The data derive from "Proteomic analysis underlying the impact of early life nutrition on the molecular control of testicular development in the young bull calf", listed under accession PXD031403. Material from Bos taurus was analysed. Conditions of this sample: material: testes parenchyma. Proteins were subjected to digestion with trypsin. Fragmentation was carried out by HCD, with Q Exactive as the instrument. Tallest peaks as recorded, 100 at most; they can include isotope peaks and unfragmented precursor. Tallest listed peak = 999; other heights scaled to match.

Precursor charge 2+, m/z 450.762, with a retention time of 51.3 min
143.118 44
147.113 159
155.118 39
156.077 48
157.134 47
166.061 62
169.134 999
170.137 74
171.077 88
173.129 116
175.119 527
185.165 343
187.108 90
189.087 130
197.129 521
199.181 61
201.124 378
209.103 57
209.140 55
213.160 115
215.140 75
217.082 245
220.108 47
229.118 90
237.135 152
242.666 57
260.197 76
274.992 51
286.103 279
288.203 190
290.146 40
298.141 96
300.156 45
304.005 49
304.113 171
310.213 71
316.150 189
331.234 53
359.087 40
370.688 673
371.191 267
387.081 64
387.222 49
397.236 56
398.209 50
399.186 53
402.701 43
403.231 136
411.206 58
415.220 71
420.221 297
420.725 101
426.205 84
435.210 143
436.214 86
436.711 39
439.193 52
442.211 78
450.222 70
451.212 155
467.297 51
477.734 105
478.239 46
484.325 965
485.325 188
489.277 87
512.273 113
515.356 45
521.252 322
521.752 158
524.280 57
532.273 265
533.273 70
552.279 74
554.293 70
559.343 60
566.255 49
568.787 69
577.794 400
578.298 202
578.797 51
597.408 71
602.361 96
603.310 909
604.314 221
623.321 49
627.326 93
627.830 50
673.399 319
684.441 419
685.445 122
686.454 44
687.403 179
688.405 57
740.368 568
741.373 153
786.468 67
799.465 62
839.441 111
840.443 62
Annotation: 484.325 -> y4, 175.119 -> y1, 684.441 -> y6, 286.103 -> b3-H2O, 217.082 -> b2, 288.203 -> y2, 316.150 -> DSI internal, 485.325 -> y4 13C, 304.113 -> b3, 189.087 -> a2, 685.445 -> y6 13C, 298.141 -> DSI-H2O internal, 597.408 -> y5, 310.213 -> IPV internal, 799.465 -> y7, 242.666 -> y4^2, 399.186 -> b4-H2O, 467.297 -> y4-NH3, 686.454 -> y6 13C2
Rank 1: TDSIPVLR
Certainty: near certain, 99%
Backbone bonds with an ion: 6 of 7; Precursor neutral mass: 899.509 Da